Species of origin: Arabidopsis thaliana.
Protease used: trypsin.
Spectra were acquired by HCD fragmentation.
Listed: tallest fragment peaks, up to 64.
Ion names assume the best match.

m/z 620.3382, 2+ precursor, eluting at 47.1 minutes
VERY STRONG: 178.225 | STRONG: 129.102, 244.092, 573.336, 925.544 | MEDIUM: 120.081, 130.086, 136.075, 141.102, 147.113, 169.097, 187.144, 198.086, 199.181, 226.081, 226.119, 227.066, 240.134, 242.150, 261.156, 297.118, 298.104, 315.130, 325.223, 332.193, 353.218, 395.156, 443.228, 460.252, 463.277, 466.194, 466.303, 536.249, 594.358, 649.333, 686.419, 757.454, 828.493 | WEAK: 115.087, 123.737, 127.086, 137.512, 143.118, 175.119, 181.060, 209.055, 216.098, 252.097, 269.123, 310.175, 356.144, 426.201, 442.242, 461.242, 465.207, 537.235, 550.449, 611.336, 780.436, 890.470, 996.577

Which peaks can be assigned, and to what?
147.113 [y1 +K]; 261.156 [y2 +N]; 332.193 [y3 +A]; 460.252 [y4 +Q]; 573.336 [y5 +L]; 686.419 [y6 +I]; 757.454 [y7 +A]; 828.493 [y8 +A]; 925.544 [y9 +P]; 463.277 [y9++]; 996.577 [y10 +A]; 244.092 [b2 +QD]; 315.130 [b3 +A]; 129.102 [y1-H2O]; 130.086 [y1-NH3]; 442.242 [y4-H2O]; 443.228 [y4-NH3]; 226.081 [b2-H2O]; 227.066 [b2-NH3]; 297.118 [b3-H2O]; 298.104 [b3-NH3]; 395.156 [b4-NH3]; 465.207 [b5-H2O]; 466.194 [b5-NH3]; 536.249 [b6-H2O]; 537.235 [b6-NH3]; 649.333 [b7-H2O]; 890.470 [b9-H2O]; 216.098 [a2]; 611.336 [precursor-H2O++]; 141.102 [AP-CO internal]; 169.097 [AP internal]; 240.134 [APA internal]; 242.150 [LQ internal]; 353.218 [PAAI internal]; 466.303 [PAAIL internal]; 594.358 [PAAILQ internal]

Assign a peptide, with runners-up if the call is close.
{"QDAPAAILQANK": 0.99}